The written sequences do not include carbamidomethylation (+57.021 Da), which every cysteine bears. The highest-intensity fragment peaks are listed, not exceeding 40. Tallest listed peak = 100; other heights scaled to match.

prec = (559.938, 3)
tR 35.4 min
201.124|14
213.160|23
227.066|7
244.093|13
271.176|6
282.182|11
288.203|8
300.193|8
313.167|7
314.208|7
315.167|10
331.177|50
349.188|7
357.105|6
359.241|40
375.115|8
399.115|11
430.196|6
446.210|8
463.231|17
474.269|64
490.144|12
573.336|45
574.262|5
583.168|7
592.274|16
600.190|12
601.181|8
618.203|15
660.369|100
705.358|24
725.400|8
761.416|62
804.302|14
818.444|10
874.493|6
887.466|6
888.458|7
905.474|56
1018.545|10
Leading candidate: SVQDN(+0.98)GSDLTSVDALR, 90%
Chemical formula: C67H112N20O30; Share of listed intensity explained: 51%; Source protein: Transferrin (LOC113509694, Q6UQ29); Position in protein: 413-428; Taxon: Galleria mellonella; Neutral mass: 1676.792 Da
Ions assigned:
201.124|14 (none)
213.160|23 (none)
227.066|7 (none)
244.093|13 (QD internal)
271.176|6 (y2-NH3)
282.182|11 (none)
288.203|8 (y2)
300.193|8 (none)
313.167|7 (none)
314.208|7 (none)
315.167|10 (b3)
331.177|50 (none)
349.188|7 (none)
357.105|6 (none)
359.241|40 (y3)
375.115|8 (DN(+0.98)GS internal)
399.115|11 (none)
430.196|6 (b4)
446.210|8 (none)
463.231|17 (none)
474.269|64 (y4)
490.144|12 (none)
573.336|45 (y5)
574.262|5 (none)
583.168|7 (none)
592.274|16 (none)
600.190|12 (none)
601.181|8 (none)
618.203|15 (none)
660.369|100 (y6)
705.358|24 (none)
725.400|8 (none)
761.416|62 (y7)
804.302|14 (b8)
818.444|10 (none)
874.493|6 (y8)
887.466|6 (none)
888.458|7 (none)
905.474|56 (none)
1018.545|10 (none)

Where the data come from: Source organism: Galleria mellonella. The sample: material: saliva; time: larva; medium: beeswax. The digesting enzyme was trypsin. Acquisition instrument: Q Exactive HF.